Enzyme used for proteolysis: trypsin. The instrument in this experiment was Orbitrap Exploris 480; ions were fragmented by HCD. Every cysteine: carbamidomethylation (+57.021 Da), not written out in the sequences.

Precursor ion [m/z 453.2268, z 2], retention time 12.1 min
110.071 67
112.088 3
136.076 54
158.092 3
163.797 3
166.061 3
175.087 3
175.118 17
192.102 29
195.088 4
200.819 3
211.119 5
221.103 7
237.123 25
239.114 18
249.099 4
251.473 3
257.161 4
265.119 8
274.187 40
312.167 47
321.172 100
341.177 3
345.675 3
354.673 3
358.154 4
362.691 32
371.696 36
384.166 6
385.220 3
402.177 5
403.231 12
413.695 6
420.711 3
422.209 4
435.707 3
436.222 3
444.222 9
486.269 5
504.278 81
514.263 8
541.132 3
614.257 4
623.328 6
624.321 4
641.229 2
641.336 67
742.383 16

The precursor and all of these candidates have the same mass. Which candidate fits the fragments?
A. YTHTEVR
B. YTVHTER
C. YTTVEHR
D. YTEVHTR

A.

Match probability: 0.99
Annotation: 175.118 y1 | 274.187 y2 | 403.231 y3 | 504.278 y4 | 641.336 y5 | 321.172 y5(2+) | 742.383 y6 | 371.696 y6(2+) | 265.119 b2 | 402.177 b3 | 158.092 y1-NH3 | 257.161 y2-NH3 | 385.220 y3-H2O | 486.269 y4-H2O | 623.328 y5-H2O | 312.167 y5-H2O(2+) | 362.691 y6-H2O(2+) | 384.166 b3-H2O | 614.257 b5-H2O | 237.123 a2 | 444.222 prec-H2O(2+) | 211.119 internal TH-CO | 221.103 internal TH-H2O | 239.114 internal TH | 110.071 immonium H | 112.088 immonium R-NH3 | 136.076 immonium Y